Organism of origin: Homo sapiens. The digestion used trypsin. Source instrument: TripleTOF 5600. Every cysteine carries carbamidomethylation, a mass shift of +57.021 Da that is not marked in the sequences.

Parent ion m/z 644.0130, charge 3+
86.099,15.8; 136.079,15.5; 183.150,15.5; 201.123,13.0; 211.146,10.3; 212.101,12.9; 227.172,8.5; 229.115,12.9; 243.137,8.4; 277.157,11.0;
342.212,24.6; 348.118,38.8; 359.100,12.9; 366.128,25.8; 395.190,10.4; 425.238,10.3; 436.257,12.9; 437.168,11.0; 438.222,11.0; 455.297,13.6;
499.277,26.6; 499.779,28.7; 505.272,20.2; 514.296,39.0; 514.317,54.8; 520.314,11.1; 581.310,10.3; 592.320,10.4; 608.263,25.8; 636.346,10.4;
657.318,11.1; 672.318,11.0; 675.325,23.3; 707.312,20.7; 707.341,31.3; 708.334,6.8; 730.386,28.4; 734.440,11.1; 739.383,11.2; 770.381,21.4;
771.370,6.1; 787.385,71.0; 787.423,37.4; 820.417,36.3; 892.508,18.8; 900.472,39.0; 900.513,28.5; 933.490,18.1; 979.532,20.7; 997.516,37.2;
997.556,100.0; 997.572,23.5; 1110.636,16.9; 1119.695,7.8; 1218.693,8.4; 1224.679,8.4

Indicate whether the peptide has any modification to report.
No.

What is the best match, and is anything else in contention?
{"DSYIEVLLPLGSEPELR": "near certain"}

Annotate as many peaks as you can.
  787.385 y7
  514.296 y4
  900.472 y8
  348.118 b3-H2O
  997.516 y9
  820.417 b7
  499.779 y9++ isotope
  730.386 y6
  499.277 y9++
  366.128 b3
  608.263 b5
  770.381 y7-NH3
  979.532 y9-H2O
  707.312 b6
  933.490 b8
  1110.636 y10
  86.099 L/I immonium

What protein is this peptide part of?
Acyl-coenzyme A thioesterase 9, mitochondrial (ACOT9, Q9Y305), residues 85 to 101.

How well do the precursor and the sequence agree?
That is an error of +4.0 ppm, since the calculated m/z is 644.0104.

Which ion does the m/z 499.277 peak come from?
The ion y9++ accounts for m/z 499.277: the last 9 residues (PLGSEPELR), charge 2+.